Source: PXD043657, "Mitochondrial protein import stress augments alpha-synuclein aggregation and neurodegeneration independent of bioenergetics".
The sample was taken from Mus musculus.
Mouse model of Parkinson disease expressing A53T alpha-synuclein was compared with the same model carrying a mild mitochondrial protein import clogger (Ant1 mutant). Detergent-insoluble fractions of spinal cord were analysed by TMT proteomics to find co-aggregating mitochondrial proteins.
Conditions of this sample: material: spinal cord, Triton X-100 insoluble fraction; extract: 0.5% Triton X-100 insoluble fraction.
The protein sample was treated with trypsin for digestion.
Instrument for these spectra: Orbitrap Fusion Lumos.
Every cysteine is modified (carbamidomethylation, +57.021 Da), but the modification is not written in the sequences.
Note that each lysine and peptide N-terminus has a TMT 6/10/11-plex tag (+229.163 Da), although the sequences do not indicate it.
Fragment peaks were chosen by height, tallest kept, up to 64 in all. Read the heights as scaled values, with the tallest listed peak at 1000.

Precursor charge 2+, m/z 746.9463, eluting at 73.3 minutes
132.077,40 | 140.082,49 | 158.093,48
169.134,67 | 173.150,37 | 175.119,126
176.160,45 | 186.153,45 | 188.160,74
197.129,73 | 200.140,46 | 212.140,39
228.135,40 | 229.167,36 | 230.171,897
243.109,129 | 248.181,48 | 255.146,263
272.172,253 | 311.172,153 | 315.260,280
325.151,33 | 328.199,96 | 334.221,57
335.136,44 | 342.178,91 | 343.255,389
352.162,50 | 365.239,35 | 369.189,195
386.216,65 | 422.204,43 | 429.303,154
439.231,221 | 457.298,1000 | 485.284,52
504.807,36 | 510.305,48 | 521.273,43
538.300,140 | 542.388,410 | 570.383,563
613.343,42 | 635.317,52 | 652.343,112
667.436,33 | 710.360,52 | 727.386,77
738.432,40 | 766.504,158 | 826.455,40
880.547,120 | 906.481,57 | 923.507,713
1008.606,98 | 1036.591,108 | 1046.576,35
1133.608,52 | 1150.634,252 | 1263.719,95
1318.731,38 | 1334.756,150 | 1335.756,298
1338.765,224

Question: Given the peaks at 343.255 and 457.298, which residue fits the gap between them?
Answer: The gap equals 114.043 and corresponds to asparagine (N), which has a residue mass of 114.043.

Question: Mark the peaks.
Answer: 158.093 (y1-NH3) | 169.134 (int(PV-CO)) | 175.119 (y1) | 197.129 (int(PV)) | 200.140 (int(NI-CO)) | 228.135 (int(NI)) | 230.171 (intact tag) | 243.109 (int(NQ)) | 255.146 (y2-NH3) | 272.172 (y2) | 311.172 (int(PVN)) | 315.260 (a1) | 342.178 (int(VNQ)) | 343.255 (b1) | 369.189 (y3-NH3) | 386.216 (y3) | 429.303 (a2) | 439.231 (int(PVNQ)) | 457.298 (b2) | 485.284 (y4) | 538.300 (int(PVNQV)) | 542.388 (a3) | 570.383 (b3) | 613.343 (y5) | 652.343 (int(PVNQVN)) | 667.436 (b4) | 710.360 (y6-NH3) | 727.386 (y6) | 738.432 (precursor-NH3++) | 766.504 (b5) | 826.455 (y7) | 880.547 (b6) | 906.481 (y8-NH3) | 923.507 (y8) | 1008.606 (b7) | 1036.591 (y9) | 1133.608 (y10-NH3) | 1150.634 (y10)

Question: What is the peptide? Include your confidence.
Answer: LNIPVNQVNPR - firm, 99%

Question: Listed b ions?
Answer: b1, b2, b3, b4, b5, b6 and b7.

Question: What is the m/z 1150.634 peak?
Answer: The identity of the m/z 1150.634 peak is y10: the last 10 residues (NIPVNQVNPR), charge 1+.